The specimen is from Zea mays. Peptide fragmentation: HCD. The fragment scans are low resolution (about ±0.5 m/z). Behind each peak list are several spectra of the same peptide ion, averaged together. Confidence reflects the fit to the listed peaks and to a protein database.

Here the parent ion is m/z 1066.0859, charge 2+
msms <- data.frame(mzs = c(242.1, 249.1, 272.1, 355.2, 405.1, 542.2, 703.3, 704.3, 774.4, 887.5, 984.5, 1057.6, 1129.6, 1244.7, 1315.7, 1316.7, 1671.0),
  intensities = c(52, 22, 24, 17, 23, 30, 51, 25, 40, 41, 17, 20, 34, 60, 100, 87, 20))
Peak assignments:
y7 774.4
y10 +LEL 1129.6
y11 +D 1244.7
y12 +A 1315.7
b9-H2O 984.5
y6 or b6 703.3
y8 or b8 887.5
y12 13C 1316.7
Peptide call: VQAYIQLADLELAEADIKK
Estimated probability: 90%
Modified residues: none
Formula: C96H159N23O31
Theoretical neutral mass: 2130.1572 Da
Cleavages seen: 4 of 18
Order taken from the database: V1-L7, L10-L12, A13-K19